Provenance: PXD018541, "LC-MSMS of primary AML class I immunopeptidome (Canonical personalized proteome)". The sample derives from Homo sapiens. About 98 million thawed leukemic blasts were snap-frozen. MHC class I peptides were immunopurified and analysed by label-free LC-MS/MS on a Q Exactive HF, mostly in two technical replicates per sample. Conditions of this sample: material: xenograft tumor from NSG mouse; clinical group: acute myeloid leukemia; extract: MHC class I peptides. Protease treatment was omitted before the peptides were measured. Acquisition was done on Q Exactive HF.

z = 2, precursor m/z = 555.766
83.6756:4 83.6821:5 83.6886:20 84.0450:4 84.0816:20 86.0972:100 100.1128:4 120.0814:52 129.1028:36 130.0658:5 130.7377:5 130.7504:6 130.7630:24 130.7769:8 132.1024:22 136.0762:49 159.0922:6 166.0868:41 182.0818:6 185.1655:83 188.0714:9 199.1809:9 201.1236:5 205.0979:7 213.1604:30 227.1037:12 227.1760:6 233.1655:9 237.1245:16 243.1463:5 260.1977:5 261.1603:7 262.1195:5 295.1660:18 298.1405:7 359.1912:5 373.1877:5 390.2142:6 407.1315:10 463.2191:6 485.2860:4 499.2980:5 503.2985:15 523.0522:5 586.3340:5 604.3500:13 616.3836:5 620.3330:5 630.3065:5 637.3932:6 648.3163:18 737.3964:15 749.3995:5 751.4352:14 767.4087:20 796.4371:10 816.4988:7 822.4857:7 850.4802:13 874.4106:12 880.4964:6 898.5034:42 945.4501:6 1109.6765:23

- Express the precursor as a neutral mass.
  The neutral mass is 1109.517 Da, from (m/z − 1.00728) × 2.

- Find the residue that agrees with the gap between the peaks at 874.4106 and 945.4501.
  A residue mass of 71.0371, that of alanine (A), matches the observed gap of 71.0395.

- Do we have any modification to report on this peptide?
  No, none to report.

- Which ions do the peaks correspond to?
  y1 +F (166.0868), y2 +A (237.1245), y4 +PE (463.2191), b5 (648.3163), b6^2 +P (373.1877), b7 +E (874.4106), b8 +A (945.4501), b3-NH3 (298.1405), b5-H2O (630.3065), E-H2O immonium (84.0450), K-NH3 immonium (84.0816), F immonium (120.0814), W immonium (159.0922)

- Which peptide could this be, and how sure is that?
    KEGFWPEAF (confident, 99%)
Likely co-fragmented peptide: VLFNKLTYL [z=2] - y1 (132.1024), b2 (213.1604), y2 (295.1660), y5 (637.3932), y6 (751.4352), b7 (816.4988), y7 (898.5034)